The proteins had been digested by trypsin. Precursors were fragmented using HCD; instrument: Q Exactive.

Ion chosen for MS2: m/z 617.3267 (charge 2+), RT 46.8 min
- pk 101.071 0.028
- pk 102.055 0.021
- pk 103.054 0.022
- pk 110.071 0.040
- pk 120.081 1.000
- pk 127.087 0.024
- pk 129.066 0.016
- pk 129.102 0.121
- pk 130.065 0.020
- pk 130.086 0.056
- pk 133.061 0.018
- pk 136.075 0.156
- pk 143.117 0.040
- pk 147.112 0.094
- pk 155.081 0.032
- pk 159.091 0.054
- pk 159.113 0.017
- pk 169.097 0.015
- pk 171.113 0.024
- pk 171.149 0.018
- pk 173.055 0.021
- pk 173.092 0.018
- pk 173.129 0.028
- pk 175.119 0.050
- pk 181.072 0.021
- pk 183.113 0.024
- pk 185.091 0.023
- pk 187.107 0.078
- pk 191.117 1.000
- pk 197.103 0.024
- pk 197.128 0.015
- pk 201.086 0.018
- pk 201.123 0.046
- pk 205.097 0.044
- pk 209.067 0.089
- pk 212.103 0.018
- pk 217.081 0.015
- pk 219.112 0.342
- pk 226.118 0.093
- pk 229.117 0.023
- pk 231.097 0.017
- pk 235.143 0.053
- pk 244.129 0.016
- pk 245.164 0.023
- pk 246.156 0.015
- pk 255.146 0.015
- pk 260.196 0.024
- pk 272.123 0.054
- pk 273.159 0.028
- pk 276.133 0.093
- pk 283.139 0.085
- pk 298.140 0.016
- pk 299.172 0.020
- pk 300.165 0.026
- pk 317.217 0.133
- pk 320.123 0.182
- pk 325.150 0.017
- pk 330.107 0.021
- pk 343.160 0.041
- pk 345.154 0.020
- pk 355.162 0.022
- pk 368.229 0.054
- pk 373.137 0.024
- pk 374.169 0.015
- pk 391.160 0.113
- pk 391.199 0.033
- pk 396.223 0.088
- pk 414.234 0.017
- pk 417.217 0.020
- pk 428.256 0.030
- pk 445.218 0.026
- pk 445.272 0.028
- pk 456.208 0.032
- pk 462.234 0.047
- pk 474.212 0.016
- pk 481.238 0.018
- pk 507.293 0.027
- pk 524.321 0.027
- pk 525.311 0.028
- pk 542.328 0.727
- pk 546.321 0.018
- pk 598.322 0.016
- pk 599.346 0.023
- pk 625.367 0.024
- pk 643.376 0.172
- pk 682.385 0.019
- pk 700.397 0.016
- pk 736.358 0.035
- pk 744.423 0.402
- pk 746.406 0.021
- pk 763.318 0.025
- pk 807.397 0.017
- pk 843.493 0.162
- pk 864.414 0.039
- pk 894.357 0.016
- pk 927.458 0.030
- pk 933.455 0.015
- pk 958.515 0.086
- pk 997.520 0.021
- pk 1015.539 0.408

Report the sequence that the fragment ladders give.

The precursor, m/z 617.3267 with charge state 2+, has neutral mass 1232.639 Da.

y ladder from the C-terminus, baseline water + proton = 19.018:
y1 147.112: +128.094 = K
y2 260.196: +113.084 = L/I
y3 317.217: +57.021 = G
y4 445.272: +128.055 = Q
y5 542.328: +97.056 = P
y6 643.376: +101.048 = T
y7 744.423: +101.047 = T
y8 843.493: +99.070 = V
y9 958.515: +115.022 = D
y10 1015.539: +57.024 = G
What is left from the last y ion to MH+: 218.11 = tentatively A + F, order unknown

b ladder, read from the N-terminal end, beginning with a proton (1.007):
b2 219.112: +218.105 = tentatively A + F, order unknown
b3 276.133: +57.021 = G
b4 391.160: +115.027 = D

Together the steps give (218.105 Da)GDVTTPQGLK, with each open stretch written as its mass. I and L are not distinguished.

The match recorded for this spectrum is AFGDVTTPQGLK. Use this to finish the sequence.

218.105 Da is AF, whose residues add up to 218.106.
The whole peptide comes to 1232.640 Da, against 1232.639 measured.

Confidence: 99%
Identified fragments:
immonium Q 101.071
immonium F 120.081
y1-H2O 129.102
y1-NH3 130.086
int. GL-CO 143.117
y1 147.112
int. GL 171.113
int. GD 173.055
int. VT-CO 173.129
int. VT-H2O 183.113
a2 191.117
int. VT 201.123
int. FG 205.097
b2 219.112
int. PQ 226.118
y2 260.196
int. GDV 272.123
b3 276.133
int. PQG 283.139
int. QGL 299.172
y3 317.217
int. FGD 320.123
b4 391.160
int. PQGL 396.223
y4 445.272
y5 542.328
y6-H2O 625.367
y6 643.376
y7 744.423
y8 843.493
y9 958.515
y10-H2O 997.520
y10 1015.539